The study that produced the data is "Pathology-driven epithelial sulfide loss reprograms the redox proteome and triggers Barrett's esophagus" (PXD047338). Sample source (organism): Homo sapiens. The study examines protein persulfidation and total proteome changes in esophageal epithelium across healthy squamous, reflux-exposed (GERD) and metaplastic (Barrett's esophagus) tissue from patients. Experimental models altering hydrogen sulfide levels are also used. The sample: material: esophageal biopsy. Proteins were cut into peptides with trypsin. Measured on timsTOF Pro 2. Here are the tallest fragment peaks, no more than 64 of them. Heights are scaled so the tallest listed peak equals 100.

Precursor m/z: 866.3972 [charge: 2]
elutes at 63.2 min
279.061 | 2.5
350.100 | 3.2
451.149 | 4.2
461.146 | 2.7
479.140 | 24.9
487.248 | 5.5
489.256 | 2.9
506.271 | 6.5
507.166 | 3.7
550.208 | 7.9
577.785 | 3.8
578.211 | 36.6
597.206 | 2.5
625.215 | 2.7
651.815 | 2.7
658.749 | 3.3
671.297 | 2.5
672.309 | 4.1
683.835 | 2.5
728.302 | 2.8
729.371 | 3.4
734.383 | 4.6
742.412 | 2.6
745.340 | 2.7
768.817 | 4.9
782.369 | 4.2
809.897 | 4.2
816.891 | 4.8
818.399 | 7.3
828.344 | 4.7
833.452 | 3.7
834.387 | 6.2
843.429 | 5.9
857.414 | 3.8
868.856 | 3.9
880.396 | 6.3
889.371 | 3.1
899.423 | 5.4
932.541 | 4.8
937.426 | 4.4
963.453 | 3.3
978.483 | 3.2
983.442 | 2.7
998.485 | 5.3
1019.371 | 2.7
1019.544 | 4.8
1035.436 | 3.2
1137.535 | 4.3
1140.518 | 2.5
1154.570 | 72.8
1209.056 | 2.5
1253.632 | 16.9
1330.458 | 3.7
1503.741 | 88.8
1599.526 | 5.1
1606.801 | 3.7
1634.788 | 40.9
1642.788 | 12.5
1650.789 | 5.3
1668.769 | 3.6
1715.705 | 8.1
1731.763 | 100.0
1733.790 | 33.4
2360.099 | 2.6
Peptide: M(+31.99)DAEVPDVNIEGPDAK, probability 40% / anything else, probability 60%
Observed mass: 1730.780 Da
Annotated peaks:
| m/z | ion |
|---|---|
| 1731.763 | p |
| 1154.570 | y11 |
| 578.211 | b5 |
| 479.140 | b4 |
| 1253.632 | y12 |
| 843.429 | y8 |
| 487.248 | y5 |
| 1137.535 | y11-17 |
| 451.149 | a4 |
| 577.785 | y11^2+ |
| 729.371 | y7 |
| 350.100 | b3 |
| 889.371 | b8 |
| 279.061 | b2 |